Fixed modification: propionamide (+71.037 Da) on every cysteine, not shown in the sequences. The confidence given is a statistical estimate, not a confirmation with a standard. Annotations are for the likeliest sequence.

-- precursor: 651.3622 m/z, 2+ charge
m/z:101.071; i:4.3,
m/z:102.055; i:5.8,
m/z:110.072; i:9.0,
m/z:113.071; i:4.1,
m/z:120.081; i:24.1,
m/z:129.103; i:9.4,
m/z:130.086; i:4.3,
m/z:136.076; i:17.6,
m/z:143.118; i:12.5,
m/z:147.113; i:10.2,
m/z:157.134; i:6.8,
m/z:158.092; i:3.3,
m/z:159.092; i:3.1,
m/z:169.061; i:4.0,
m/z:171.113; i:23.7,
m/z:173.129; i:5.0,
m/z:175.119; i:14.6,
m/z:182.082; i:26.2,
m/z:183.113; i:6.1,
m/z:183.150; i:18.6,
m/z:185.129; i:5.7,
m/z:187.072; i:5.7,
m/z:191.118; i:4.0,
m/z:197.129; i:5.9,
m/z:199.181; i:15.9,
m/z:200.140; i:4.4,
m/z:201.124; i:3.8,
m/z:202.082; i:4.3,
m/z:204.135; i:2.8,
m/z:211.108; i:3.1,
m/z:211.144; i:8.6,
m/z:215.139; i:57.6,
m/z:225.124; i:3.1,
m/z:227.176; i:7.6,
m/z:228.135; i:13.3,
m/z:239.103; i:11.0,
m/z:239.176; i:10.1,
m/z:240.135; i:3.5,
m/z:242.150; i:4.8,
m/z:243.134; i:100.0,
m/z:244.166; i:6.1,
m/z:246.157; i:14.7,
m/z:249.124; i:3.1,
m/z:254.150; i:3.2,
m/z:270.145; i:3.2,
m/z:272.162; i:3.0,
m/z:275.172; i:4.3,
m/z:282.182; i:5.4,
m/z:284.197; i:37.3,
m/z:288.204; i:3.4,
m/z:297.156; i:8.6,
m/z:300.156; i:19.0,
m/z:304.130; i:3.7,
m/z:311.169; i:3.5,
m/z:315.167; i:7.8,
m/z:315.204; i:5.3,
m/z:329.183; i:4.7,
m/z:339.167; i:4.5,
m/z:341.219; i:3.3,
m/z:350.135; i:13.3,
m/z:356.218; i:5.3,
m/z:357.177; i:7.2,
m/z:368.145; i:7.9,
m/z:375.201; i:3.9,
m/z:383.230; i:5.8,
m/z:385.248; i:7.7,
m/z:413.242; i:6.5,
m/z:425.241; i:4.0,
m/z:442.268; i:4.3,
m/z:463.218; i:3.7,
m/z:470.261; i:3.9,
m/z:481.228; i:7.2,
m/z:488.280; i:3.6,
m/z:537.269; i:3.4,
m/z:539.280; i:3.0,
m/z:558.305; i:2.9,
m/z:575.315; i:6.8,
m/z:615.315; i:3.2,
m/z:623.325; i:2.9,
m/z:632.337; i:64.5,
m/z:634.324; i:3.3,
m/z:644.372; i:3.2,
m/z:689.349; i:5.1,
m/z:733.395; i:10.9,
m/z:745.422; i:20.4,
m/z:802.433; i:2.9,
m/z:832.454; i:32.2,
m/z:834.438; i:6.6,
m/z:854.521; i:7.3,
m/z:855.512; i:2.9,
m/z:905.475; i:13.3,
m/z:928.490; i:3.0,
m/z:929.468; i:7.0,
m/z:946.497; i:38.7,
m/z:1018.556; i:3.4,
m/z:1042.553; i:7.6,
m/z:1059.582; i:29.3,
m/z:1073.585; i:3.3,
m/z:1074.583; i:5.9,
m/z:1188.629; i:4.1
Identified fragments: y1 +R at 175.119; y2 +A at 246.157; y3 +E at 375.201; y4 +L at 488.280; y5 +S at 575.315; y6 +G at 632.337; y7 +I at 745.422; y8 +S at 832.454; y9 +N at 946.497; y10 +L at 1059.582; y11 +E at 1188.629; b2 +LE at 243.134; b3 +L at 356.218; b4 +N at 470.261; y1-NH3 at 158.092; y6-NH3 at 615.315; y9-H2O at 928.490; y9-NH3 at 929.468; y10-NH3 at 1042.553; b2-H2O at 225.124; b5-H2O at 539.280; a2 at 215.139; a4 at 442.268; int. IG-CO at 143.118; int. IG at 171.113; int. SI-CO at 173.129; int. SI-H2O at 183.113; int. LN-CO at 200.140; int. SI at 201.124; int. NS at 202.082; int. LN at 228.135; int. LNS-H2O at 297.156; int. LNS at 315.167; int. ELN-H2O at 339.167; int. ELN at 357.177; immonium E at 102.055
Likeliest peptide: LELNSIGSLEAR
Conf.: 90%
Also possible: none
Modifications: none
Formula: C55H96N16O20
Theoretical neutral mass: 1300.6987 Da
Intensity explained: 53%
Bonds covered: 11 of 11
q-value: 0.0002
Residues the ladder does not order: none

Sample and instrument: Digestion of the proteins employed trypsin. Instrument | Q Exactive.